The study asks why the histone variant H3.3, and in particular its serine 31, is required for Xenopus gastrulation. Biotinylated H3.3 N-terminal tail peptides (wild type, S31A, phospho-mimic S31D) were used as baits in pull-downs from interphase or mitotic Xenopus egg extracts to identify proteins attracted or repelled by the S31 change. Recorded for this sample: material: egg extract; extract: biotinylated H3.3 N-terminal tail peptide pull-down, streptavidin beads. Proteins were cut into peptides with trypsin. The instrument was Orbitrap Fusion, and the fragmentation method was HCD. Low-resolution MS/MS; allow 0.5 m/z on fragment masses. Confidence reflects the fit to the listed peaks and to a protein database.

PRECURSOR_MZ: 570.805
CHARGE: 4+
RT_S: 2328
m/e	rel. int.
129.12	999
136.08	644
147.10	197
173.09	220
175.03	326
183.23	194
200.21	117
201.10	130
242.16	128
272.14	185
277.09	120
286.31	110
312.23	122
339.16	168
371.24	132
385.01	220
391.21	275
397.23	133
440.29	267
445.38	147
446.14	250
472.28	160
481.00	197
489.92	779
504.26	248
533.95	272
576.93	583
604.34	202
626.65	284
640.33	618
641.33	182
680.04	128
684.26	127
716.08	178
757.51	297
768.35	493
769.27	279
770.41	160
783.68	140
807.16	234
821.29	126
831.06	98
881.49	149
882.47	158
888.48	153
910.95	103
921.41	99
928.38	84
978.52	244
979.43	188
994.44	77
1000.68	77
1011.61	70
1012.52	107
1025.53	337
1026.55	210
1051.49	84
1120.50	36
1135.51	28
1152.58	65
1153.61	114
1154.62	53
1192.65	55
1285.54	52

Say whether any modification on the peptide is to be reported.
No, none.

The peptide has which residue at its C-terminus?
The residue is arginine (R).

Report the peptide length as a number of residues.
Residue count: 20.

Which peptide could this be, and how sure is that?
LKETIDNNTVSSPLQSLQHR
Confidence in the match: 99%

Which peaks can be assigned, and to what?
489.92 -> y13+++ or y8++, 640.33 -> y5, 576.93 -> y10++, 768.35 -> y6, 175.03 -> y1, 626.65 -> y11++, 769.27 -> y6 13C, 440.29 -> y3, 978.52 -> y8, 385.01 -> y10+++ or y6++, 979.43 -> y8 13C, 641.33 -> y5 13C, 472.28 -> b4, 881.49 -> y7, 371.24 -> b3, 242.16 -> b2, 821.29 -> b15++, 312.23 -> y2, 277.09 -> y4++, 1012.52 -> b9-NH3, 921.41 -> b17++, 928.38 -> b8, 1152.58 -> y10, 1285.54 -> b12-NH3, 1135.51 -> y10-NH3